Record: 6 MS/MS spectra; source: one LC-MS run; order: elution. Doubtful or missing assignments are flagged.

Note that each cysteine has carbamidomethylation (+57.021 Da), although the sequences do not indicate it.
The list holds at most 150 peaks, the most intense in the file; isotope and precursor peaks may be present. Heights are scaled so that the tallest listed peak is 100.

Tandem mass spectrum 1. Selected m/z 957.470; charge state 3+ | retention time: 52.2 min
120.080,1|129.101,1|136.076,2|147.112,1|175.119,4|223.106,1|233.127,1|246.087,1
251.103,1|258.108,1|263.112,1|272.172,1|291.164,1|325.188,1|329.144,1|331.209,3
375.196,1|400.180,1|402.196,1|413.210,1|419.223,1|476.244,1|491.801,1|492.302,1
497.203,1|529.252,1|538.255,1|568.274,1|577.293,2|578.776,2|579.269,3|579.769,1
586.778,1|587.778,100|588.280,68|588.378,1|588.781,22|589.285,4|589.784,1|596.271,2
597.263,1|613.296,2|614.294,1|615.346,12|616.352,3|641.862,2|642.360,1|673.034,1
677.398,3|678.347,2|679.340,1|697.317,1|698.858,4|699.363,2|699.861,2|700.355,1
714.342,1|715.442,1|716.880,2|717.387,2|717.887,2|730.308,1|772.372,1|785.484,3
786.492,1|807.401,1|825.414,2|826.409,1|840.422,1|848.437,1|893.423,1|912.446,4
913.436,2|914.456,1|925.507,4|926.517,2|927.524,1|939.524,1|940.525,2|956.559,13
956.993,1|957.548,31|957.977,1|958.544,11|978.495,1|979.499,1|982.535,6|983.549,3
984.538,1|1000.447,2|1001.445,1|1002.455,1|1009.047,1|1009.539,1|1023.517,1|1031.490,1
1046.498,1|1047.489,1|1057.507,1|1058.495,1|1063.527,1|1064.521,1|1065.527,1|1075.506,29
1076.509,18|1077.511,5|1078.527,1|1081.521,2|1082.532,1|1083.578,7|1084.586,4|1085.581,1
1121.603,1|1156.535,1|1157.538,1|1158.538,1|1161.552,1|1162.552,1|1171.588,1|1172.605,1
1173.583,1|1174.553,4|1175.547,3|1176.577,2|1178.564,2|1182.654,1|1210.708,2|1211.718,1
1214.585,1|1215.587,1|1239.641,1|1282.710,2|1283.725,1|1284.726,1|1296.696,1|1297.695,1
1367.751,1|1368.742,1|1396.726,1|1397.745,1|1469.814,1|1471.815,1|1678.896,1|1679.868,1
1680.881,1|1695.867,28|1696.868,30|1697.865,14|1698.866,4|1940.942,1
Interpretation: (+43.01)-VEFDVVEGEKGAEAANVTGPGGVPVQGSK
Chance of being right: 90%
Other candidates: nothing close
Mods: carbamylation on the N-terminus
Explained intensity: 24%
Order not shown by the fragments: V1-K10, G11-A14, P20-V23, P24-V25, G27-S28
Marked peaks:
147.11 → y1+
291.16 → y3+
419.22 → y4+
615.35 → y6+
925.51 → y10+
982.54 → y11+
1083.58 → y12+
1182.65 → y13+
1296.70 → y14+
1367.75 → y15+
1695.87 → y19+
848.44 → y19++
129.10 → y1-H2O+
402.20 → y4-NH3+
714.34 → b6-H2O+
1157.54 → b10-H2O+
579.27 → b10-H2O++
1214.59 → b11-H2O+
258.11 → int. GAE
325.19 → int. PVQ
329.14 → int. GAEA
120.08 → F immonium
579.77 → b10-H2O++ isotope
616.35 → y6+ isotope
926.52 → y10+ isotope
927.52 → y10+ 2nd isotope
1084.59 → y12+ isotope
1085.58 → y12+ 2nd isotope
1158.54 → b10-H2O+ isotope
1215.59 → b11-H2O+ isotope
1297.70 → y14+ isotope
1696.87 → y19+ isotope
1697.87 → y19+ 2nd isotope
1698.87 → y19+ 3rd isotope

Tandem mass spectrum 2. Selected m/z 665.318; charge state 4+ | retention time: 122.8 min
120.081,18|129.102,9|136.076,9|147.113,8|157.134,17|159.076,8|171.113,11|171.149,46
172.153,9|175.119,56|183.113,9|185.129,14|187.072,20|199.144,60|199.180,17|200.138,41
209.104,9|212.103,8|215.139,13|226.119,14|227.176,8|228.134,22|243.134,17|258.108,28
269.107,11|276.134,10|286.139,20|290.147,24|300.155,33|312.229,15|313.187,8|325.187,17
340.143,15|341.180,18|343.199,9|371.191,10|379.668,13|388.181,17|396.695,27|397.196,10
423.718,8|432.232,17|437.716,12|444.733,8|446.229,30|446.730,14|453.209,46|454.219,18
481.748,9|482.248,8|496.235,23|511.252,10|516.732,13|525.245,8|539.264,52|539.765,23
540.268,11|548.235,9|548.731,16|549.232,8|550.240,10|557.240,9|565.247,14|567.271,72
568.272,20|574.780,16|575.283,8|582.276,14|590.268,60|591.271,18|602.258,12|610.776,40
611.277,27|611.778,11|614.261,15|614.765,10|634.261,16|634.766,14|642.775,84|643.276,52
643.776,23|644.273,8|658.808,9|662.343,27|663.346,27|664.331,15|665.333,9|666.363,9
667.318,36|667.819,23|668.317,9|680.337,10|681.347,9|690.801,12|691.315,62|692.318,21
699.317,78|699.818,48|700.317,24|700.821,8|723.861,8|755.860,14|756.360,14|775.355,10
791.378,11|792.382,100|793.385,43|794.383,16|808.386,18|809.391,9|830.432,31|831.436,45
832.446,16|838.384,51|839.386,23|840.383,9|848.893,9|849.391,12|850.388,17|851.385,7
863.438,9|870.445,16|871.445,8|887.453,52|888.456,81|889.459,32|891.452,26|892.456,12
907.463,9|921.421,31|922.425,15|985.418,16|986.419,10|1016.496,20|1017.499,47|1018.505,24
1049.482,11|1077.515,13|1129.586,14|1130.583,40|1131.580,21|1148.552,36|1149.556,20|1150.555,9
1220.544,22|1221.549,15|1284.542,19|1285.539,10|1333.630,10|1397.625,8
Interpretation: NLMHAPQVADAILGNQM(+15.99)FTHYDR
Chance of being right: 99%
Other candidates: nothing close
Mods: oxidation on M17
Explained intensity: 69%
Order not shown by the fragments: N1-L2, M3-H4, P6-Q7
Marked peaks:
175.12 → y1+
290.15 → y2+
453.21 → y3+
590.27 → y4+
691.32 → y5+
838.38 → y6+
985.42 → y7+
557.24 → y8++
614.26 → y9++
1284.54 → y10+
642.78 → y10++
1397.63 → y11+
699.32 → y11++
755.86 → y12++
791.38 → y13++
848.89 → y14++
228.13 → b2+
496.24 → b4+
567.27 → b5+
792.38 → b7+
396.70 → b7++
891.45 → b8+
446.23 → b8++
481.75 → b9++
1077.52 → b10+
539.26 → b10++
1148.55 → b11+
574.78 → b11++
921.42 → y7-CH4SO+
1049.48 → y8-CH4SO+
525.25 → y8-CH4SO++
548.24 → y8-H2O++
548.73 → y8-NH3++
1220.54 → y10-CH4SO+
610.78 → y10-CH4SO++
634.26 → y10-NH3++
1333.63 → y11-CH4SO+
667.32 → y11-CH4SO++
690.80 → y11-NH3++
723.86 → y12-CH4SO++
550.24 → b5-NH3+
775.36 → b7-NH3+
388.18 → b7-NH3++
437.72 → b8-NH3++
200.14 → a2+
157.13 → int. AI-CO
159.08 → int. AD-CO
171.11 → int. VA
185.13 → int. AI
187.07 → int. AD
199.18 → int. IL-CO
209.10 → int. HA
226.12 → int. PQ
227.18 → int. IL
258.11 → int. ADA
269.11 → int. MH
286.14 → int. VAD
300.16 → int. DAI
325.19 → int. PQV
340.14 → int. MHA
371.19 → int. ADAI
511.25 → int. PQVAD
120.08 → F immonium
136.08 → Y immonium
397.20 → b7++ isotope
446.73 → b8++ isotope
482.25 → b9++ isotope
539.77 → b10++ isotope
540.27 → b10++ 2nd isotope
549.23 → y8-NH3++ isotope
568.27 → b5+ isotope
575.28 → b11++ isotope
591.27 → y4+ isotope
611.28 → y10-CH4SO++ isotope
611.78 → y10-CH4SO++ 2nd isotope
614.77 → y9++ isotope
634.77 → y10-NH3++ isotope
643.28 → y10++ isotope
643.78 → y10++ 2nd isotope
644.27 → y10++ 3rd isotope
667.82 → y11-CH4SO++ isotope
668.32 → y11-CH4SO++ 2nd isotope
692.32 → y5+ isotope
699.82 → y11++ isotope
700.32 → y11++ 2nd isotope
700.82 → y11++ 3rd isotope
756.36 → y12++ isotope
793.39 → b7+ isotope
794.38 → b7+ 2nd isotope
839.39 → y6+ isotope
840.38 → y6+ 2nd isotope
849.39 → y14++ isotope
892.46 → b8+ isotope
922.43 → y7-CH4SO+ isotope
986.42 → y7+ isotope
1149.56 → b11+ isotope
1150.56 → b11+ 2nd isotope
1221.55 → y10-CH4SO+ isotope
1285.54 → y10+ isotope

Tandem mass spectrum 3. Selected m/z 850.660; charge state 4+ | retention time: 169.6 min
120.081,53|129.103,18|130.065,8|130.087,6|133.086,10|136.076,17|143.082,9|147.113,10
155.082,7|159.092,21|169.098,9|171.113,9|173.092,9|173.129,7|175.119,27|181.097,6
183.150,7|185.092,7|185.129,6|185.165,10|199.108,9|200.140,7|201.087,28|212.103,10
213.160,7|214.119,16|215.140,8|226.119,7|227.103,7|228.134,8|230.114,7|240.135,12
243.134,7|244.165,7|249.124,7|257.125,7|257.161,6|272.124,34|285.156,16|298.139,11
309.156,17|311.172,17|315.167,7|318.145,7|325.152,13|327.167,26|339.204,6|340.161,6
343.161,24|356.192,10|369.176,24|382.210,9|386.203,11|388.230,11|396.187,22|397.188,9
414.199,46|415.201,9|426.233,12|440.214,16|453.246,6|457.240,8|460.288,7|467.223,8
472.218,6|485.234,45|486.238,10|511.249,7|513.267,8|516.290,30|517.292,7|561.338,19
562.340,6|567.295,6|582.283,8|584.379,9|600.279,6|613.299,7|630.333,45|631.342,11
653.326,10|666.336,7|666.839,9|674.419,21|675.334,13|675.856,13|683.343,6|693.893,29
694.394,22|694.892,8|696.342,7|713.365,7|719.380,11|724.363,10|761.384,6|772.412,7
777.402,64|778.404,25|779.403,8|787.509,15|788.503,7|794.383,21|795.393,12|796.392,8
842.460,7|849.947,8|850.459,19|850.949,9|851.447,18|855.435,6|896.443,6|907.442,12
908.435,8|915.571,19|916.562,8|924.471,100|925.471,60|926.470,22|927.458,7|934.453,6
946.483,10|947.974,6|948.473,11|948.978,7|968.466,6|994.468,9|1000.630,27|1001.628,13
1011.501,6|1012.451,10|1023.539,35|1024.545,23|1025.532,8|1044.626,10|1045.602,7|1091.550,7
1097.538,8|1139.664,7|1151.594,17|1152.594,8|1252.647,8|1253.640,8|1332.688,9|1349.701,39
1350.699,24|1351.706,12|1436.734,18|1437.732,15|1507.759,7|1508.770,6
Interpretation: AEAAAAPAAASGPNQMSFTFASPTQVFFNGANVR with an M+1 precursor
Chance of being right: 80%
Other candidates: AEAAAAPAAASGPN(+0.98)QMSFTFASPTQVFFNGANVR 5%; anything else 15%
Marked peaks for the leading candidate:
175.12 → y1+
388.23 → y3+
516.29 → y5+
630.33 → y6+
777.40 → y7+
924.47 → y8+
1023.54 → y9+
1151.59 → y10+
1252.65 → y11+
1349.70 → y12+
1436.73 → y13+
1507.76 → y14+
201.09 → b2+
272.12 → b3+
343.16 → b4+
414.20 → b5+
485.23 → b6+
582.28 → b7+
653.33 → b8+
724.36 → b9+
257.16 → y2-NH3+
907.44 → y8-NH3+
666.84 → y12-NH3++
325.15 → b4-H2O+
396.19 → b5-H2O+
467.22 → b6-H2O+
173.09 → a2+
315.17 → a4+
386.20 → a5+
457.24 → a6+
143.08 → int. AA
155.08 → int. GP
169.10 → int. AP
171.11 → int. PT-CO
181.10 → int. PT-H2O
185.09 → int. SP
199.11 → int. PT
200.14 → int. QV-CO
212.10 → int. PN
214.12 → int. NV
228.13 → int. QV
230.11 → int. TQ
240.14 → int. AAP
249.12 → int. FT
285.16 → int. ANV
309.16 → int. PTQ-H2O
311.17 → int. AAAP
327.17 → int. PTQ
340.16 → int. PNQ
426.23 → int. PTQV
120.08 → F immonium
397.19 → b5-H2O+ isotope
415.20 → b5+ isotope
486.24 → b6+ isotope
517.29 → y5+ isotope
631.34 → y6+ isotope
778.40 → y7+ isotope
779.40 → y7+ 2nd isotope
925.47 → y8+ isotope
926.47 → y8+ 2nd isotope
1024.55 → y9+ isotope
1152.59 → y10+ isotope
1253.64 → y11+ isotope
1350.70 → y12+ isotope
1351.71 → y12+ 2nd isotope
1437.73 → y13+ isotope
1508.77 → y14+ isotope

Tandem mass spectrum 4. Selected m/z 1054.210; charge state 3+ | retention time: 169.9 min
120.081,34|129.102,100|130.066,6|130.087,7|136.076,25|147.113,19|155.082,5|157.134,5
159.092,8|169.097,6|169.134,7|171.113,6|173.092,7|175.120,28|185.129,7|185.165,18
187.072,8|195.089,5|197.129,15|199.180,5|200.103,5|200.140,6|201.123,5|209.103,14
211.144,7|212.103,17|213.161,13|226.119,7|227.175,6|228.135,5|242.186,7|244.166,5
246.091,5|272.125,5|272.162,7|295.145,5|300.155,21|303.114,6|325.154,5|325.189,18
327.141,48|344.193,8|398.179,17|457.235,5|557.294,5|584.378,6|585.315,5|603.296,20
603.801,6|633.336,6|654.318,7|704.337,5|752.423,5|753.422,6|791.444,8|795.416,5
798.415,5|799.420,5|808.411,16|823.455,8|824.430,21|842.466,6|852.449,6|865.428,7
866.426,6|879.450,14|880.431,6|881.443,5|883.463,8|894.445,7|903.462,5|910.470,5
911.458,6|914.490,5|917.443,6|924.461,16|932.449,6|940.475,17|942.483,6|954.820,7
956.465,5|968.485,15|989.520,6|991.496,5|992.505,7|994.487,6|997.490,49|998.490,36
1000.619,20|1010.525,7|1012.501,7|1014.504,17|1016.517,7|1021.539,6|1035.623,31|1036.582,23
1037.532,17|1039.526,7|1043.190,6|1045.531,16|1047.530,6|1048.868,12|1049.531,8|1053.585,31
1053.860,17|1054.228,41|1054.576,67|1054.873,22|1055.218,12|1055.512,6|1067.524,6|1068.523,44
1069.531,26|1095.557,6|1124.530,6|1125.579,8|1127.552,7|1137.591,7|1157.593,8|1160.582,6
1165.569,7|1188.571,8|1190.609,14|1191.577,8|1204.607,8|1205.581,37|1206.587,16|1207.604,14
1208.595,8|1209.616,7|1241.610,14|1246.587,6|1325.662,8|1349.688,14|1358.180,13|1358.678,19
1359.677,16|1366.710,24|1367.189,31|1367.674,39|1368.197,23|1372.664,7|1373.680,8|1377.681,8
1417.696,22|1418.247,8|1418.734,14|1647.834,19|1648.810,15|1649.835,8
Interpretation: DAIKPNLMQTLEGTPVFVHAGPFANIAHGN with an M+1 precursor
Chance of being right: 65%
Other candidates: DAIKPNLMQ(+0.98)TLEGTPVFVHAGPFANIAHGN 15%; DAIKPN(+0.98)LMQTLEGTPVFVHAGPFANIAHGN 5%
Marked peaks for the leading candidate:
327.14 → y3+
398.18 → y4+
940.48 → y9+
997.49 → y10+
1068.52 → y11+
1205.58 → y12+
603.30 → y12++
1647.83 → y16+
824.43 → y16++
903.46 → y18++
1204.61 → y23++
187.07 → b2+
300.16 → b3+
752.42 → b7+
883.46 → b8+
1188.57 → y12-NH3+
894.45 → y18-H2O++
1358.18 → y26-NH3++
994.49 → b9-NH3+
1095.56 → b10-NH3+
1037.53 → b19-H2O++
272.16 → a3+
226.12 → int. AGP
325.19 → int. PNL
120.08 → F immonium
603.80 → y12++ isotope
753.42 → b7+ isotope
998.49 → y10+ isotope
1069.53 → y11+ isotope
1206.59 → y12+ isotope
1358.68 → y26-NH3++ isotope

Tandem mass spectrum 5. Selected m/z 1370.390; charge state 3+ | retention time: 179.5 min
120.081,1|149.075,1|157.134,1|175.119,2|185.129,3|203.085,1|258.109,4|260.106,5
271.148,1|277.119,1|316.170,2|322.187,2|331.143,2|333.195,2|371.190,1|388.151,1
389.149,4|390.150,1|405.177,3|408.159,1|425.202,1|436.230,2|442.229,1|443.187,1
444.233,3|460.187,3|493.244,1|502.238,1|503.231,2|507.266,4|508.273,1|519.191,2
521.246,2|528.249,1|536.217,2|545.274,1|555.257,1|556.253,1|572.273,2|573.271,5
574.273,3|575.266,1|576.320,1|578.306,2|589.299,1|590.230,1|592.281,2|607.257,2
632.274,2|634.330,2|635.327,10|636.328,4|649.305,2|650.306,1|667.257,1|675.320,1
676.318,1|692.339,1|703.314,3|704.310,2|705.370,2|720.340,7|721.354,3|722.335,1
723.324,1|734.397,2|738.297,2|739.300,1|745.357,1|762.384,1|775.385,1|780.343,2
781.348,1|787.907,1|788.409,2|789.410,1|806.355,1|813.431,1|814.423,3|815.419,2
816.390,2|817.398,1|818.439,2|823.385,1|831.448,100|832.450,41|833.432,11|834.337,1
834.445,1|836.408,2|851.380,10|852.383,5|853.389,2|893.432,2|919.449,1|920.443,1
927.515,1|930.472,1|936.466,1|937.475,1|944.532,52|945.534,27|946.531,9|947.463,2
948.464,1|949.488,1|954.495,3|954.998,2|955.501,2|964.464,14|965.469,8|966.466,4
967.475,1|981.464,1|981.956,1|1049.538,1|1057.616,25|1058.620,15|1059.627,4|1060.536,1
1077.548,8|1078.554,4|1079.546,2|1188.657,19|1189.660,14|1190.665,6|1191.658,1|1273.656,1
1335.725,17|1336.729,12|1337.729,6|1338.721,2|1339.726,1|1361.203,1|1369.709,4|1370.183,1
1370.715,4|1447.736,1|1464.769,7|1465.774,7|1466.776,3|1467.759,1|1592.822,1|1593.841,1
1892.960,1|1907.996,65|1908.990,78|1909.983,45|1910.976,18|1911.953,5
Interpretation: SEVILPVPAFNVINGGSHAGNKLAMQEFMILPVGAANFR
Chance of being right: 90%
Other candidates: nothing close
Mods: none
Explained intensity: 77%
Order not shown by the fragments: S1-K22, L23-M25
Marked peaks:
175.12 → y1+
322.19 → y2+
436.23 → y3+
507.27 → y4+
578.31 → y5+
635.33 → y6+
734.40 → y7+
831.45 → y8+
944.53 → y9+
1057.62 → y10+
1188.66 → y11+
1335.73 → y12+
1464.77 → y13+
1592.82 → y14+
1908.00 → y17+
954.50 → y17++
814.42 → y8-NH3+
1447.74 → y13-NH3+
787.91 → y14-H2O++
788.41 → y14-NH3++
157.13 → int. LA-CO
185.13 → int. LA
203.09 → int. AM
258.11 → int. QE
260.11 → int. MQ
277.12 → int. EF
316.17 → int. LAM
331.14 → int. AMQ
389.15 → int. MQE
390.15 → int. EFM-H2O
405.18 → int. QEF
408.16 → int. EFM
460.19 → int. AMQE
521.25 → int. EFMI
536.22 → int. MQEF
120.08 → F immonium
508.27 → y4+ isotope
636.33 → y6+ isotope
832.45 → y8+ isotope
945.53 → y9+ isotope
946.53 → y9+ 2nd isotope
955.00 → y17++ isotope
955.50 → y17++ 2nd isotope
1058.62 → y10+ isotope
1059.63 → y10+ 2nd isotope
1189.66 → y11+ isotope
1190.67 → y11+ 2nd isotope
1191.66 → y11+ 3rd isotope
1336.73 → y12+ isotope
1337.73 → y12+ 2nd isotope
1465.77 → y13+ isotope
1466.78 → y13+ 2nd isotope
1908.99 → y17+ isotope
1909.98 → y17+ 2nd isotope
1910.98 → y17+ 3rd isotope

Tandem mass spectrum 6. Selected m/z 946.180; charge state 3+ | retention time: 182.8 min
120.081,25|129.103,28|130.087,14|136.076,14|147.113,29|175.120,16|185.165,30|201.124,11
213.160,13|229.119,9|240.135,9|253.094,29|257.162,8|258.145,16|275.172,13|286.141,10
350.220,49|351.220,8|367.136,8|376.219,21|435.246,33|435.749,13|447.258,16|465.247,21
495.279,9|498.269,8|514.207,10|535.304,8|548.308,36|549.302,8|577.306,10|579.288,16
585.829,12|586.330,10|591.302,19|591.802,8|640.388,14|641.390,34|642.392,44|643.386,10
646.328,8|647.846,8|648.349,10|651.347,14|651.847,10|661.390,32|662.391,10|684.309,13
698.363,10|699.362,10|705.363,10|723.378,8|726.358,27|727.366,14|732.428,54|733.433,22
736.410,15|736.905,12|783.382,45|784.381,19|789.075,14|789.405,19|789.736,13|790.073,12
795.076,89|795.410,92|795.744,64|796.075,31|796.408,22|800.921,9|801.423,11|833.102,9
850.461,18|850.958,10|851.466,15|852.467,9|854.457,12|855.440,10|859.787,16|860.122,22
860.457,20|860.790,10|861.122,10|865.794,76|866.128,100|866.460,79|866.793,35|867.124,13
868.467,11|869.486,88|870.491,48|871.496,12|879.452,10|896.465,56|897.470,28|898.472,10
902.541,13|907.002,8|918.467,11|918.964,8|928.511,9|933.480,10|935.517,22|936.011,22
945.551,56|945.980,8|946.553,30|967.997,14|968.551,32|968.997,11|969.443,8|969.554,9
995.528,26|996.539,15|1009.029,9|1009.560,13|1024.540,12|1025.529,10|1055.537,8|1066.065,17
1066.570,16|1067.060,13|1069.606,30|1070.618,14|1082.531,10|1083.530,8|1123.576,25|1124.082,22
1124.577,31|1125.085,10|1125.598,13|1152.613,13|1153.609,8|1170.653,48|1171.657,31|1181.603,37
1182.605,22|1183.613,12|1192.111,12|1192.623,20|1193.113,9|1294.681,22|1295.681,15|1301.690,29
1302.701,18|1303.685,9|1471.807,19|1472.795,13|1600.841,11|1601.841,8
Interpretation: (+42.01)-AKVIHDNFGIVEGLMTTVHAITATQK
Chance of being right: 90%
Other candidates: nothing close
Mods: acetylation on the N-terminus
Explained intensity: 50%
Order not shown by the fragments: A1-K2, V3-I4, N7-F8, G13-L14
Marked peaks:
147.11 → y1+
275.17 → y2+
376.22 → y3+
447.26 → y4+
548.31 → y5+
661.39 → y6+
732.43 → y7+
869.49 → y8+
435.25 → y8++
968.55 → y9+
1069.61 → y10+
535.30 → y10++
1170.65 → y11+
585.83 → y11++
1301.69 → y12+
651.35 → y12++
1471.81 → y14+
736.41 → y14++
1600.84 → y15+
800.92 → y15++
850.46 → y16++
907.00 → y17++
935.52 → y18++
1066.07 → y20++
1123.58 → y21++
1192.11 → y22++
865.79 → y24+++
129.10 → y1-H2O+
130.09 → y1-NH3+
257.16 → y2-H2O+
258.15 → y2-NH3+
643.39 → y6-H2O+
577.31 → y11-NH3++
286.14 → int. VEG
350.22 → int. VIH
367.14 → int. HDN
465.25 → int. VIHD
514.21 → int. HDNF
120.08 → F immonium
351.22 → int. VIH isotope
435.75 → y8++ isotope
586.33 → y11++ isotope
651.85 → y12++ isotope
662.39 → y6+ isotope
733.43 → y7+ isotope
736.91 → y14++ isotope
801.42 → y15++ isotope
850.96 → y16++ isotope
851.47 → y16++ 2nd isotope
866.13 → y24+++ isotope
866.46 → y24+++ 2nd isotope
866.79 → y24+++ 3rd isotope
870.49 → y8+ isotope
871.50 → y8+ 2nd isotope
936.01 → y18++ isotope
969.55 → y9+ isotope
1066.57 → y20++ isotope
1070.62 → y10+ isotope
1124.08 → y21++ isotope
1124.58 → y21++ 2nd isotope
1125.09 → y21++ 3rd isotope
1171.66 → y11+ isotope
1192.62 → y22++ isotope
1302.70 → y12+ isotope
1601.84 → y15+ isotope

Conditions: The origin of the sample is Homo sapiens. Sample conditions: run type: fraction series; strain: HEK293; material: cells; dose: 250 µg peptide; fraction: 05. Frag. method: HCD.